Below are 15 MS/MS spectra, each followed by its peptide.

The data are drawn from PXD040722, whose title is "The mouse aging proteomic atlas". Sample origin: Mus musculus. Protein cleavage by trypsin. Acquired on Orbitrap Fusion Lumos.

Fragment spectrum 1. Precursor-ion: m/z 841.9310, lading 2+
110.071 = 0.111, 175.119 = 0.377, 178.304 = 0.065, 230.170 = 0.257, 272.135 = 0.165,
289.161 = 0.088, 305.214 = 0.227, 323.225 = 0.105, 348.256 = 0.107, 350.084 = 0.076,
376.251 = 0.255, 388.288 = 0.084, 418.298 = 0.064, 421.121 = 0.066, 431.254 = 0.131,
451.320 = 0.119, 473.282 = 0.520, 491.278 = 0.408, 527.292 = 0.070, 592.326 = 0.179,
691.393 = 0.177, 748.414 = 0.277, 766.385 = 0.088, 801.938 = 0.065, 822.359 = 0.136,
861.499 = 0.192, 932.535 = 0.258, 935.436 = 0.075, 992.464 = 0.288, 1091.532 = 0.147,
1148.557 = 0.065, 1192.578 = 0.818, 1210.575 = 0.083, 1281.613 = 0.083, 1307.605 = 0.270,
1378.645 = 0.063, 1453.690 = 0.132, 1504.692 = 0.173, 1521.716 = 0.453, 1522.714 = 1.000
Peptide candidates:
  [+304.2071]-ADTVGLAC[+45.9877]EAINR	probable
Fragment matches:
1192.578  y11
473.282  y4
491.278  b2
175.119  y1
992.464  y9
748.414  b5
1307.605  y12
932.535  b7
376.251  b1
305.214  cleaved tag
861.499  b6
592.326  b3
691.393  b4
272.135  y2-NH3
1091.532  y10
822.359  y7
348.256  a1
289.161  y2
1281.613  b10
1210.575  b9
350.084  int(AC[+45.9877]E)
935.436  y8
421.121  int(AC[+45.9877]EA)

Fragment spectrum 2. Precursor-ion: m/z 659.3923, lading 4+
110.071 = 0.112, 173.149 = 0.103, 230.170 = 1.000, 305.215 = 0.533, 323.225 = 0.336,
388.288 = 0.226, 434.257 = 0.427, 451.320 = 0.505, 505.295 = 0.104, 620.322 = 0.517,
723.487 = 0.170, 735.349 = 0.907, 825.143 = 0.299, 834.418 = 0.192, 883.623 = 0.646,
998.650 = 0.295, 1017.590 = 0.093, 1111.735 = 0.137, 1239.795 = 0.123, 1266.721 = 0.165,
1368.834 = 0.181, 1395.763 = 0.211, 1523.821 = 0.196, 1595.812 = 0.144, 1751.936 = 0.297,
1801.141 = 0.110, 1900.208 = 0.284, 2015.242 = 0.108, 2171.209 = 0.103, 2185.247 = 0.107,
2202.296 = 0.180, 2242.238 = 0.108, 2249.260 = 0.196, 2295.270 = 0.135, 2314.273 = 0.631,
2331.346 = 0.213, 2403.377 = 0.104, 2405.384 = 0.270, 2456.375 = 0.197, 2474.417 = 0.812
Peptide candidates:
  (+304.21)-EADDVK(+304.21)EQIDK(+304.21)K(+304.21)	confident
Monoisotopic mass: 2633.5382 Da
Fragment matches:
735.349  b4
883.623  y2
305.215  cleaved tag
620.322  b3
451.320  y1
434.257  b1
1751.936  b10
998.650  y3
1900.208  y8
1395.763  b7
1523.821  b8
834.418  b5
1368.834  y6
1266.721  b6
1111.735  y4
1239.795  y5
1801.141  y7
2015.242  y9
505.295  b2

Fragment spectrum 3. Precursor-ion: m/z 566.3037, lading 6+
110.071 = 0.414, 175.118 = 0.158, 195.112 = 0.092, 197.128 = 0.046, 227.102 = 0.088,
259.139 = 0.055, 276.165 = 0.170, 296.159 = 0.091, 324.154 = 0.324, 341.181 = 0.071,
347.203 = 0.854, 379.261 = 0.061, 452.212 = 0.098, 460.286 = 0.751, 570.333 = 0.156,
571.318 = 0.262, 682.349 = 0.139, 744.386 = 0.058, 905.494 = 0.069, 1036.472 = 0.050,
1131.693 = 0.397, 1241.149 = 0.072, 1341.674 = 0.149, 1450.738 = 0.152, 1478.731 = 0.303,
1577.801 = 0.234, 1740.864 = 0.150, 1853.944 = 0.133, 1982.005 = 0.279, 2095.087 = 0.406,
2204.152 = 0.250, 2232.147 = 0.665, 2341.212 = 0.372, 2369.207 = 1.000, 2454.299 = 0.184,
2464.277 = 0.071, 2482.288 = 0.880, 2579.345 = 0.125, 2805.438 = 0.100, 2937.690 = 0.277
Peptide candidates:
  [+304.2071]-GC[+45.9877]GPEK[+304.2071]DHVYLQLHHLPPEQLATR	probable
Fragment matches:
2369.207  b15
2482.288  b16
347.203  y3
460.286  y4
2232.147  b14
110.071  H immonium
2095.087  b13
2341.212  a15
324.154  int(PPE)
1478.731  b8
1982.005  b12
571.318  y5-NH3
2204.152  a14
1577.801  b9
2454.299  a16
276.165  y2
175.118  y1
570.333  y5-H2O
1450.738  a8
1740.864  b10
1341.674  b7
1853.944  b11
2579.345  b17
2805.438  b19
452.212  int(PPEQ)
195.112  int(PP)
227.102  int(PE)
2464.277  b16-H2O
259.139  y2-NH3

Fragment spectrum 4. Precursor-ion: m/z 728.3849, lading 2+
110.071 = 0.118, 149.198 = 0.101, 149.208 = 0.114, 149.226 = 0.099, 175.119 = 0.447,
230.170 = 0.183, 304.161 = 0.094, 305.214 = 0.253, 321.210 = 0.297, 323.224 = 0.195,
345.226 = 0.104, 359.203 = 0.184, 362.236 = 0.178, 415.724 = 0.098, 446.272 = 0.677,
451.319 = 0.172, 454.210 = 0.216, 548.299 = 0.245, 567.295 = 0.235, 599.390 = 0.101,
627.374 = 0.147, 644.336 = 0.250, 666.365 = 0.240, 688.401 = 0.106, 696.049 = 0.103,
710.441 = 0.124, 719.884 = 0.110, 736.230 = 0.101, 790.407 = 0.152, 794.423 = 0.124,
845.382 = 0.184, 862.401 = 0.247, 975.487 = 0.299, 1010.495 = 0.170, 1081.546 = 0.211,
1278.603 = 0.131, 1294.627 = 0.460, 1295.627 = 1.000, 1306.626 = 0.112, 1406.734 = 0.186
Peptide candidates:
  [+304.2071]-C[+45.9877]IVQTDAISR	probable
Fragment matches:
446.272  y4
175.119  y1
305.214  cleaved tag
644.336  y6-H2O
666.365  b3
567.295  b2
454.210  b1
1081.546  b7
1010.495  b6
790.407  y7
794.423  b4

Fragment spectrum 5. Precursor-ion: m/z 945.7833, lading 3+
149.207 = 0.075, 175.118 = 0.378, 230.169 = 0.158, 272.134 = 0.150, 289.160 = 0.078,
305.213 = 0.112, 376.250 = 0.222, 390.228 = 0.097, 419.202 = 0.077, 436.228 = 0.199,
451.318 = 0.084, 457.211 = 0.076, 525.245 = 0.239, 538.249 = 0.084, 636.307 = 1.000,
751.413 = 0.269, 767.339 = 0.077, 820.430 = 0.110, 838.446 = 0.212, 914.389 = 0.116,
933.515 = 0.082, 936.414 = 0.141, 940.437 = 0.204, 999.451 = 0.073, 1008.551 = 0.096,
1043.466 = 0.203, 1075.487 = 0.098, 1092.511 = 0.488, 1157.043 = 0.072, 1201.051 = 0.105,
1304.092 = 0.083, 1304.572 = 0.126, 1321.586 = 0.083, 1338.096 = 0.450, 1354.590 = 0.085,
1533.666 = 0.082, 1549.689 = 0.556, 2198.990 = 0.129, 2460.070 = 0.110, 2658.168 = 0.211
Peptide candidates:
  [+304.2071]-AC[+45.9877]LISLGYDVENDRQGDAEFNR	probable
Fragment matches:
636.307  y5
1549.689  y13
1092.511  y9
175.118  y1
751.413  b4
525.245  b2
376.250  b1
838.446  b5
436.228  y3
272.134  y2-NH3
936.414  y8
914.389  y15²⁺
305.213  cleaved tag
820.430  b5-H2O
2460.070  y21
1075.487  y9-NH3
1008.551  b7
538.249  y9-NH3²⁺
1321.586  y11
933.515  b6-H2O
289.160  y2
419.202  y3-NH3
457.211  int(DRQG)
999.451  y17²⁺

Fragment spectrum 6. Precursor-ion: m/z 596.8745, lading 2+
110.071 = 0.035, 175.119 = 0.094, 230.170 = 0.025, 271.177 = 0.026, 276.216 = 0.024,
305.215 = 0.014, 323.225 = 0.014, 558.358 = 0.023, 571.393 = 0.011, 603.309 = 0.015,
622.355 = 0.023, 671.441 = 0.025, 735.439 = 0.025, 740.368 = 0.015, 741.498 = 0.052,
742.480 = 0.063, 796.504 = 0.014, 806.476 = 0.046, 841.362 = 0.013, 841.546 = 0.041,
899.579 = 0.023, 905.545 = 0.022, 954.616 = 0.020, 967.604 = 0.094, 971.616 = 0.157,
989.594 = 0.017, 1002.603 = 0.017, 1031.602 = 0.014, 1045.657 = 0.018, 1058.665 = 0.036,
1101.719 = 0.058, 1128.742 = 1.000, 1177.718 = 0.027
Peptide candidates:
  (+304.21)-M(+15.99)GLLAVLR	probable
Monoisotopic mass: 1191.7334 Da
Fragment matches:
175.119  y1
742.480  b5-CH4SO
741.498  y7
806.476  b5
841.546  b6-CH4SO
271.177  y2-NH3
671.441  b4-CH4SO
735.439  b4
622.355  b3
558.358  b3-CH4SO
905.545  b6
305.215  cleaved tag
571.393  y5

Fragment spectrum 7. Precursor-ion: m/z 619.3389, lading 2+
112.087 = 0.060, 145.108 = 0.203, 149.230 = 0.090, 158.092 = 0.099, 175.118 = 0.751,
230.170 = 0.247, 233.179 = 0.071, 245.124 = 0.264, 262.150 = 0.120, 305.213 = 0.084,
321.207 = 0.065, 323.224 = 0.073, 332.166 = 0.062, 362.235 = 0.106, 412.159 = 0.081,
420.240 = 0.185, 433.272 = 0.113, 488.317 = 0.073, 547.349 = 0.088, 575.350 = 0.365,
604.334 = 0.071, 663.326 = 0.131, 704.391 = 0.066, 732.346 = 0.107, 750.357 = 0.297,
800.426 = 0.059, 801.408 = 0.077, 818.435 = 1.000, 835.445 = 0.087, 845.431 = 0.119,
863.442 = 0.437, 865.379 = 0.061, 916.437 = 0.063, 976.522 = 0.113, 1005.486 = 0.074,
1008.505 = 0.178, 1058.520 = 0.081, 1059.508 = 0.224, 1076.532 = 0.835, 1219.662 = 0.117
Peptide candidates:
  (+304.21)-DNESLISR	confident
Monoisotopic mass: 1236.6635 Da
Fragment matches:
818.435  y7
175.118  y1
863.442  b5
575.350  y5
750.357  b4
245.124  y2-NH3
420.240  b1
663.326  b3
262.150  y2
845.431  b5-H2O
976.522  b6
732.346  b4-H2O
158.092  y1-NH3
835.445  a5
305.213  cleaved tag
801.408  y7-NH3
488.317  y4
704.391  y6
112.087  R-NH3 immonium
800.426  y7-H2O

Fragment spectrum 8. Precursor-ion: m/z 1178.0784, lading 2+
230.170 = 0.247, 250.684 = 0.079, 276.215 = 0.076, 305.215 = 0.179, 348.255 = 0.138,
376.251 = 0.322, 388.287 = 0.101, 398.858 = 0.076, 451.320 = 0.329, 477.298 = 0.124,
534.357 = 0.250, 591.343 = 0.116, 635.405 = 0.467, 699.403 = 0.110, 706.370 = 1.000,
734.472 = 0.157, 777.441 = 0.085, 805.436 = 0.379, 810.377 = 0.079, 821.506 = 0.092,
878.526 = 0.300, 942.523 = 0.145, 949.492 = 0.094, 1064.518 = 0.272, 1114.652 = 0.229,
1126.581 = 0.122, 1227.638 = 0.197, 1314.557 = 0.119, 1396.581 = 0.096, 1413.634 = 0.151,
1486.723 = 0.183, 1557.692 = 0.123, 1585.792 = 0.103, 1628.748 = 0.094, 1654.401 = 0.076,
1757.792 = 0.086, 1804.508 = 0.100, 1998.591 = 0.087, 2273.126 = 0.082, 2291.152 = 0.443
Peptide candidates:
  [+304.2071]-ATNDVGSDTC[+45.9877]VGSVTM[+15.9949]K[+304.2071]	probable
Fragment matches:
706.370  b4
635.405  y3-CH4SO
805.436  b5
451.320  y1
376.251  b1
878.526  y6-CH4SO
1064.518  b8
534.357  y2-CH4SO
1227.638  y9-CH4SO
1486.723  y12-CH4SO
305.215  cleaved tag
734.472  y4-CH4SO
1413.634  b11
942.523  y6
348.255  a1
477.298  b2
1557.692  b13
1314.557  b10
591.343  b3
699.403  y3
1585.792  y13-CH4SO
949.492  b7
821.506  y5-CH4SO
1757.792  b15
777.441  a5

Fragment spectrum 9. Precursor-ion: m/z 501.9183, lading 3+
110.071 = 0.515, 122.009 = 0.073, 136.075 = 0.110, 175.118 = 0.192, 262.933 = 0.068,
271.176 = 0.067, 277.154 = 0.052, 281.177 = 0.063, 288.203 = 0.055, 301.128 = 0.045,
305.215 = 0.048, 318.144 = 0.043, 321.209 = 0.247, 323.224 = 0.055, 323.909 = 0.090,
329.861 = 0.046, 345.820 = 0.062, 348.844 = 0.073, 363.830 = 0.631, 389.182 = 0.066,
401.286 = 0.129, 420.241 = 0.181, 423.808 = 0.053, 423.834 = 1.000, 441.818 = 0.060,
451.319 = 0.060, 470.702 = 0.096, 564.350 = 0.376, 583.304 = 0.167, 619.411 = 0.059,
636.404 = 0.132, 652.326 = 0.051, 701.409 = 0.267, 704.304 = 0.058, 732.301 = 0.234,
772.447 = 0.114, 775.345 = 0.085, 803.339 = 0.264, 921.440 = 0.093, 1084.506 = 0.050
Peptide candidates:
  [+304.2071]-DYC[+45.9877]AHYLIR	probable
Fragment matches:
110.071  H immonium
564.350  y4
701.409  y5
803.339  b4
732.301  b3
175.118  y1
420.241  b1
583.304  b2
401.286  y3
772.447  y6
136.075  Y immonium
470.702  b5²⁺
921.440  y7
775.345  a4
271.176  y2-NH3
704.304  a3
288.203  y2
277.154  int(YL)
1084.506  y8
305.215  cleaved tag
301.128  int(HY)

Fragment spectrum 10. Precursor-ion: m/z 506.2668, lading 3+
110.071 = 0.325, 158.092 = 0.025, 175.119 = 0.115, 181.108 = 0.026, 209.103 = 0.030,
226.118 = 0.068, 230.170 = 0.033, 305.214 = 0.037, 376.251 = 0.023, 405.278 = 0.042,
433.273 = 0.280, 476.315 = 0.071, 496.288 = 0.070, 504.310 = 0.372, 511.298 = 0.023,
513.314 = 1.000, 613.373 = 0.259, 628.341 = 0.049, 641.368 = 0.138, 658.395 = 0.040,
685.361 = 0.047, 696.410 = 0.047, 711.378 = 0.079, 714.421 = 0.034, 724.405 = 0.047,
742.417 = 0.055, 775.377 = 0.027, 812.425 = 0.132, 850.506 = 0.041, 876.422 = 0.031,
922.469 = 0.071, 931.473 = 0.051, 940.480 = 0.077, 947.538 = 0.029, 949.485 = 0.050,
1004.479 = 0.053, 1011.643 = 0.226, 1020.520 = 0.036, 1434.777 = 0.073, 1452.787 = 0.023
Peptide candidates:
  (+304.21)-QAHTM(+15.99)DPQLR	confident
Monoisotopic mass: 1515.7789 Da
Fragment matches:
513.314  y4
504.310  b2
110.071  H immonium
433.273  b1
613.373  a3
641.368  b3
812.425  y7-CH4SO
175.119  y1
711.378  y6-CH4SO
940.480  b6-CH4SO
476.315  a2
496.288  y4-NH3
226.118  int(PQ)
742.417  b4
1004.479  b6
949.485  y8-CH4SO
628.341  y5
724.405  b4-H2O
405.278  a1
305.214  cleaved tag
1020.520  y9-CH4SO
714.421  a4
876.422  y7
209.103  int(AH)
775.377  y6
181.108  int(AH-CO)
158.092  y1-NH3

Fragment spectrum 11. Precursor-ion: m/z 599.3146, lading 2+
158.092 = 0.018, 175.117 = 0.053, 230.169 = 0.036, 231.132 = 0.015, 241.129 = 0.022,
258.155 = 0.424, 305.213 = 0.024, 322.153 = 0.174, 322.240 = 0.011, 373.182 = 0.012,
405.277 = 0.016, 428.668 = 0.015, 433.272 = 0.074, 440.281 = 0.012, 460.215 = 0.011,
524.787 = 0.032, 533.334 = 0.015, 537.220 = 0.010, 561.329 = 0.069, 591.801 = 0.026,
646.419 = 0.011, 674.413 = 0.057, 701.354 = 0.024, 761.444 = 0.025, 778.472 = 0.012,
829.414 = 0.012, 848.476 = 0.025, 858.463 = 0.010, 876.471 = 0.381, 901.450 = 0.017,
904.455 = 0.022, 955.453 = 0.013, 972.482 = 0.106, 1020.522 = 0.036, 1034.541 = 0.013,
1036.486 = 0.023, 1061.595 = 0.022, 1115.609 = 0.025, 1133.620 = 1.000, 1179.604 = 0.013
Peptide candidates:
  (+304.21)-QQLSDM(+15.99)R	confident
Monoisotopic mass: 1196.6144 Da
Fragment matches:
258.155  y2-CH4SO
876.471  b5
322.153  y2
433.272  b1
561.329  b2
674.413  b3
175.117  y1
848.476  a5
761.444  b4
305.213  cleaved tag
701.354  y6-CH4SO
158.092  y1-NH3
405.277  a1
533.334  a2
373.182  y3-CH4SO
646.419  a3
460.215  y4-CH4SO
858.463  b5-H2O

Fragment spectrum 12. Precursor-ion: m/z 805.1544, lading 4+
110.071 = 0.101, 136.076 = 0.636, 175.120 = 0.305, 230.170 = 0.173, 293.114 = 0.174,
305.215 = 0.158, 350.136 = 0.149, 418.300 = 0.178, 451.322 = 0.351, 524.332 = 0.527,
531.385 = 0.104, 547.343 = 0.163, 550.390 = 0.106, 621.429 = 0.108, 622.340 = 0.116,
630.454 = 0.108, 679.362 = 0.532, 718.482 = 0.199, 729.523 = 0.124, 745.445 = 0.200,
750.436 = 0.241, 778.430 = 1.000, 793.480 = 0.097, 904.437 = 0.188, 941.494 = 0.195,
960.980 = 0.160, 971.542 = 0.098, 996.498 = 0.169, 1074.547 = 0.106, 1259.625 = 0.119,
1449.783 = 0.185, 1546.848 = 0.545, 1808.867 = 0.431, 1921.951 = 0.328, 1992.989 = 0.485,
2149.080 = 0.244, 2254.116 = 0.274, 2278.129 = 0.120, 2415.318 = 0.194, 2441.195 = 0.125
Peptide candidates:
  (+304.21)-TTDGVYEGVAIGGDRYPGSTFMDHVLR	probable
Monoisotopic mass: 3216.5835 Da
Fragment matches:
778.430  b5
136.076  Y immonium
679.362  b4
524.332  y4
175.120  y1
750.436  a5
941.494  b6
904.437  y16²⁺
293.114  int(YE)
996.498  y18²⁺
960.980  y17²⁺
305.215  cleaved tag
350.136  int(YEG)
1259.625  y11
622.340  b3
1074.547  y20²⁺
110.071  H immonium

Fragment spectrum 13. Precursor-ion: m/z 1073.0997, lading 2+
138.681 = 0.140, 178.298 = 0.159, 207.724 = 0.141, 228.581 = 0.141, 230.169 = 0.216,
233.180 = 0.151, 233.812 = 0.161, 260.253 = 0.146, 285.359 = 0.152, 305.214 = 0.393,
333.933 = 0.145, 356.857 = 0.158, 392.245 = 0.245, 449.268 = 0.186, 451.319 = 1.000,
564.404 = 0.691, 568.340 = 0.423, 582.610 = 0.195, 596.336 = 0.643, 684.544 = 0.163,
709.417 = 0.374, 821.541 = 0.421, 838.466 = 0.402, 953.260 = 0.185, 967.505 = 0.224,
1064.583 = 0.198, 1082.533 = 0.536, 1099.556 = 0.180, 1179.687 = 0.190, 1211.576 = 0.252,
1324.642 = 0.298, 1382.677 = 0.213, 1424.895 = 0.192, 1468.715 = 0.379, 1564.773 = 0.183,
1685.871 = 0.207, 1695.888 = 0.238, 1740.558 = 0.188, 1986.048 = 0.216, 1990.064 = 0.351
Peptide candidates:
  (+304.21)-SGFIEEDELGSILK(+304.21)	confident
Monoisotopic mass: 2144.1862 Da
Fragment matches:
451.319  y1
564.404  y2
596.336  b3
1082.533  b7
568.340  a3
821.541  y5
838.466  b5
305.214  cleaved tag
1468.715  b11
709.417  b4
1211.576  b8
392.245  b1
967.505  b6
1064.583  precursor-NH3²⁺
449.268  b2

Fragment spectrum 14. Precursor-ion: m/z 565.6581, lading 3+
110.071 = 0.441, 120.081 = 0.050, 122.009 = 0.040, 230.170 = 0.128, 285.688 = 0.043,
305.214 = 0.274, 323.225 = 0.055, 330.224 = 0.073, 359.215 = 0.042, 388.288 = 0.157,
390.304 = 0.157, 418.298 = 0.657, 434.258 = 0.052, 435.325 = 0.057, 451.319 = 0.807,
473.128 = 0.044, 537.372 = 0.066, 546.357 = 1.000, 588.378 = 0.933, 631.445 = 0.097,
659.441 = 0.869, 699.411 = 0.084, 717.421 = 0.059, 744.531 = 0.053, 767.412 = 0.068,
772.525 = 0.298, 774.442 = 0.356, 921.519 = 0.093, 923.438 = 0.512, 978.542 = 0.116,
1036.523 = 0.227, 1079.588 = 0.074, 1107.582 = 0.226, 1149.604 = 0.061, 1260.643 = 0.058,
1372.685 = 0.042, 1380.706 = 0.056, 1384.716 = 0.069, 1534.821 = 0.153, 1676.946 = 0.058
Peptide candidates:
  [+304.2071]-LQLLC[+45.9877]GEHK[+304.2071]	probable
Fragment matches:
546.357  b2
588.378  y2
659.441  b3
451.319  y1
418.298  b1
923.438  y5
110.071  H immonium
774.442  y4
772.525  b4
305.214  cleaved tag
1036.523  y6
1107.582  b7
390.304  a1
978.542  b6
631.445  a3
921.519  b5
699.411  y3-H2O
1079.588  a7
1149.604  y7
717.421  y3
1260.643  y8-NH3
744.531  a4
473.128  int(C[+45.9877]GEH)
359.215  y3²⁺

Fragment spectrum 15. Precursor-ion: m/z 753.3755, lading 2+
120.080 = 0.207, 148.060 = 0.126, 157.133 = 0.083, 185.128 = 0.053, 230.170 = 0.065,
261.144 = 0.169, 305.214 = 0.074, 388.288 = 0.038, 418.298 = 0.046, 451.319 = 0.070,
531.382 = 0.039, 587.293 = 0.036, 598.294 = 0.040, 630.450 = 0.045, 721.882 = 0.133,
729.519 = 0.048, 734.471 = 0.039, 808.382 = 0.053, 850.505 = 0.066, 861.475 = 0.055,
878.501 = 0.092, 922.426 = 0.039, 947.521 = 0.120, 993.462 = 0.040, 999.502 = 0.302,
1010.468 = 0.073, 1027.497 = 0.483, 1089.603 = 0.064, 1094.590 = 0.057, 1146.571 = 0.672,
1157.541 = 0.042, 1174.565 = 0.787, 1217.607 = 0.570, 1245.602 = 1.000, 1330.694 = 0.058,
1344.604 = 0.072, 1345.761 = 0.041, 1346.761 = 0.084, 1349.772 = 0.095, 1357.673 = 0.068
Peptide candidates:
  [+304.2071]-RVSSGSC[+45.9877]FALE	probable
Fragment matches:
1245.602  b9
1174.565  b8
1146.571  a8
1217.607  a9
1027.497  b7
999.502  a7
120.080  F immonium
261.144  y2
148.060  y1
878.501  b6
157.133  int(AL-CO)
305.214  cleaved tag
1010.468  b7-NH3
850.505  a6
861.475  b6-NH3
185.128  int(AL)
1157.541  b8-NH3